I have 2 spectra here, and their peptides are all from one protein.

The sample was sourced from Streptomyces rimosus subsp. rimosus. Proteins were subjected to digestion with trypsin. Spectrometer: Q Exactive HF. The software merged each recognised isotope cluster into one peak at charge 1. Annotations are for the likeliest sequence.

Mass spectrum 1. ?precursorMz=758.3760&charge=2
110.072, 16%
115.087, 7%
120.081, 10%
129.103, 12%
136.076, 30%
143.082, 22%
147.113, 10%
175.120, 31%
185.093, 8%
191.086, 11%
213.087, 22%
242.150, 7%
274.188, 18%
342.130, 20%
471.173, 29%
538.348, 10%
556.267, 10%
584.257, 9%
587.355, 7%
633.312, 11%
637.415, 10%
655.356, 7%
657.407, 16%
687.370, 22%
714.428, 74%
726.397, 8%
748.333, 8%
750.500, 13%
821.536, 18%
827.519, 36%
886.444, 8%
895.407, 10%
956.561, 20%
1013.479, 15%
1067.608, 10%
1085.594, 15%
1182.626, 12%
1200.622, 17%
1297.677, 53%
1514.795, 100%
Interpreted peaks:
175.120  y1
274.188  y2
657.407  y7
714.428  y8
827.519  y9
956.561  y10
1085.594  y11
1200.622  y12
1297.677  y13
1182.626  y12-H2O
191.086  a2
342.130  PDE internal
471.173  PDEE internal
584.257  PDEEL internal
What it could be: {"SMPDEELGGAAALVR": 0.99}

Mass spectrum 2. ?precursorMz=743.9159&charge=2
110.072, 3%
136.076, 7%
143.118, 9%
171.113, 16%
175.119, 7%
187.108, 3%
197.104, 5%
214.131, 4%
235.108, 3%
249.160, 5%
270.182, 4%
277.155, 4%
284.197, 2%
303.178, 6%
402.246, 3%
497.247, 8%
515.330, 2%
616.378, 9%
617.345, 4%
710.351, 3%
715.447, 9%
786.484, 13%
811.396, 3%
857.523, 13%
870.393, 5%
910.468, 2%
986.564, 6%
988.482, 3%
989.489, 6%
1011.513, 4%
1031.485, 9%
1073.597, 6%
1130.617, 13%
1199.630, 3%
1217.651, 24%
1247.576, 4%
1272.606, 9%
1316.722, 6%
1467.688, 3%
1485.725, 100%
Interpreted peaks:
175.119  y1
303.178  y2
402.246  y3
515.330  y4
616.378  y5
715.447  y6
786.484  y7
857.523  y8
986.564  y9
1073.597  y10
1130.617  y11
1217.651  y12
1316.722  y13
171.113  b2
270.182  b3
1199.630  y12-H2O
143.118  a2
187.108  VS internal
What it could be: {"AVVSGSEAAVTLVQR": 0.99}

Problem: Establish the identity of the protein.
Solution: Erythronolide synthase, modules 1 and 2 (eryA4, A0ABY3YT70).